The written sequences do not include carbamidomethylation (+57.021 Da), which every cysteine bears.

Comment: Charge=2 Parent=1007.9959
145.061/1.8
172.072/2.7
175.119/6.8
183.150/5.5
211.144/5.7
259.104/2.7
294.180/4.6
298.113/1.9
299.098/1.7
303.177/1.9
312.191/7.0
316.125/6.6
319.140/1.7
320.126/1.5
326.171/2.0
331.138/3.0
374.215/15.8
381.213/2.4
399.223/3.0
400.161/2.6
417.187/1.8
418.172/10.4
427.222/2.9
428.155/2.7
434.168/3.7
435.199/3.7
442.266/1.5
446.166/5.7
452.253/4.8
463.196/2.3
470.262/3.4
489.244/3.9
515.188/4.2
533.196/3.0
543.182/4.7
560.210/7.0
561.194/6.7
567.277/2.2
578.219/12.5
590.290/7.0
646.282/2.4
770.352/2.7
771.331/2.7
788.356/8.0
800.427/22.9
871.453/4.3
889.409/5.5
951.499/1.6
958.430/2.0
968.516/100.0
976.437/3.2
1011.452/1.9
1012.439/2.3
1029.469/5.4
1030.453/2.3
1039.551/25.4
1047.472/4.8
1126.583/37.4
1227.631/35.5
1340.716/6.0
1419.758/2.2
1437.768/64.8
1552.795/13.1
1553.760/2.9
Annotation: y1 +R = 175.12, y2 +Q = 303.18, y3 +A = 374.22, y4 +D = 489.24, y5 +T = 590.29, y7 +PI = 800.43, y9 +PA = 968.52, y10 +A = 1039.55, y11 +S = 1126.58, y12 +T = 1227.63, y13 +L = 1340.72, y14 +P = 1437.77, y15 +D = 1552.80, b2 +SG = 145.06, b3 +N = 259.10, b4 +G = 316.13, b5 +F = 463.20, b6 +D = 578.22, b8 +PL = 788.36, b9 +T = 889.41, b10 +S = 976.44, b11 +A = 1047.47, y14-H2O = 1419.76, b4-H2O = 298.11, b4-NH3 = 299.10, b5-NH3 = 446.17, b6-H2O = 560.21, b6-NH3 = 561.19, b8-H2O = 770.35, b8-NH3 = 771.33, b10-H2O = 958.43, b11-H2O = 1029.47, b11-NH3 = 1030.45, a5 = 435.20, internal-GN = 172.07, internal-PL-CO = 183.15, internal-PL = 211.14, internal-PLT-H2O = 294.18, internal-PLT = 312.19, internal-NGF = 319.14, internal-GFD = 320.13, internal-DPL = 326.17, internal-PLTS = 399.22, internal-DPLT = 427.22, internal-NGFD = 434.17, internal-PLTSA = 470.26
Proposed peptide: SGNGFDPLTSAPAPITDAQR
Estimated confidence: secure
Also possible: none in contention
Modifications: none
Elemental formula: C86H135N25O31
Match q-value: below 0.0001
Protein: Aspartate--tRNA ligase (aspS, A0ACD4B8C9)
Location: 560-579
Order taken from the database: S1-G2, P12-A13, P14-I15

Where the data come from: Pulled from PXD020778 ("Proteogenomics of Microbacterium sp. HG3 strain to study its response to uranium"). The sample was prepared from Microbacterium sp. Sample conditions: strain: HG3. Peptides were produced with trypsin as the protease. The measurements were made on Q Exactive HF.